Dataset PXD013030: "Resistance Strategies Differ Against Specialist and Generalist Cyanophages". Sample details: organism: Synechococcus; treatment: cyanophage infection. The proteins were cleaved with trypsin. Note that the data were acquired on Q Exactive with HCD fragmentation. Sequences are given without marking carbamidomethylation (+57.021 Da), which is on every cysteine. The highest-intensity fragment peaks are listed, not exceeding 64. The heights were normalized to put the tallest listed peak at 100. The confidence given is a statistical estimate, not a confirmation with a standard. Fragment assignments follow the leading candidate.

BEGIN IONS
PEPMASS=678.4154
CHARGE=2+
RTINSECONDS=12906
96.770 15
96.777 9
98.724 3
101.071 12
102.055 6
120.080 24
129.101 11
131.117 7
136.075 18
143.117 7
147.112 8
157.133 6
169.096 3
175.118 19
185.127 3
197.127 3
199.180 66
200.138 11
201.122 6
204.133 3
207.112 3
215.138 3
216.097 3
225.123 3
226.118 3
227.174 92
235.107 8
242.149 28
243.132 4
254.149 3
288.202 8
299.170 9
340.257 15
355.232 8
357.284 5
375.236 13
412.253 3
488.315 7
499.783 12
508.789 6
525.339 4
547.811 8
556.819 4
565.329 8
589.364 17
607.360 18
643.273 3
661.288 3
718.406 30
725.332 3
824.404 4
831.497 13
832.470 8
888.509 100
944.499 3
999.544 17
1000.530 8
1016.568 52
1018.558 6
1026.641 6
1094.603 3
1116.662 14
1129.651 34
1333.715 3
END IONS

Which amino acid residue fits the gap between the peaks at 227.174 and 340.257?
Gap 113.083: leucine or isoleucine (L/I), residue mass 113.084.

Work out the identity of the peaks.
175.118  y1 +R
288.202  y2 +L
375.236  y3 +S
488.315  y4 +L
589.364  y5 +T
718.406  y6 +E
831.497  y7 +L
888.509  y8 +G
1016.568  y9 +Q
508.789  y9++
1129.651  y10 +L
565.329  y10++
227.174  b2 +LL
340.257  b3 +L
525.339  b5 +QG
999.544  y9-NH3
499.783  y9-H2O++
556.819  y10-NH3++
199.180  a2
197.127  int. TL-H2O
201.122  int. LS
215.138  int. TL
225.123  int. LE-H2O
242.149  int. LQ
243.132  int. LE
299.170  int. LQG
355.232  int. LLQ
412.253  int. LLQG
101.071  imm. Q
102.055  imm. E

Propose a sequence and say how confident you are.
LLLQGLETLSLR
Estimated probability: 99%
Could also be: -

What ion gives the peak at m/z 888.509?
m/z 888.509 is due to y8, that is, the last 8 residues (GLETLSLR), charge 1+.

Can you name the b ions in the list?
b2, b3 and b5.